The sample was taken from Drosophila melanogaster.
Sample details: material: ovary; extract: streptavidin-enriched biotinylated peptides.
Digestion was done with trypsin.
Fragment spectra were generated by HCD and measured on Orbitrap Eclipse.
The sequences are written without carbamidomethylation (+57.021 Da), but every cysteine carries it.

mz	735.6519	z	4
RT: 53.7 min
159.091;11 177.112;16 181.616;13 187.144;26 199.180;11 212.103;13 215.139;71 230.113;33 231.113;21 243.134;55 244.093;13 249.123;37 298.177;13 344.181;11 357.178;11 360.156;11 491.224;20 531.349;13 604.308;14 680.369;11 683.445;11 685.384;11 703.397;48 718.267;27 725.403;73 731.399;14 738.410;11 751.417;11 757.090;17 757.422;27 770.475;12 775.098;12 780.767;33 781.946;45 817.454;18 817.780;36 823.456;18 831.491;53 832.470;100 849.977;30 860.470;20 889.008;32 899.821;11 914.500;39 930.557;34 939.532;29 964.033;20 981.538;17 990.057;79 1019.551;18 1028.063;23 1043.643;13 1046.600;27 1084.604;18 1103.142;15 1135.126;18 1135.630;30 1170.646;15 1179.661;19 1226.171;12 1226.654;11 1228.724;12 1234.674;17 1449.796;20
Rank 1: LETQQATLQVEHAYVNALVKGDLASLK, 99%
Monoisotopic mass: 2938.5764 Da
Matched intensity: 44%
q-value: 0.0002
Order not shown by the fragments: L1-E2, H12-V15, N16-A17, G21-D22, L23-K27
Interpreted peaks: 531.349 y5, 703.397 y7, 831.491 y8, 930.557 y9, 1043.643 y10, 1228.724 y12, 849.977 y16++, 914.500 y17++, 964.033 y18++, 1028.063 y19++, 1084.604 y20++, 1135.126 y21++, 757.090 y21+++, 1170.646 y22++, 780.767 y22+++, 1234.674 y23++, 823.456 y23+++, 899.821 y25+++, 243.134 b2, 344.181 b3, 685.384 y7-H2O, 1019.551 y19-NH3++, 1226.171 y23-NH3++, 215.139 a2, 731.399 parent-NH3++++, 357.178 internal QVE, 757.422 y21+++ isotope, 1135.630 y21++ isotope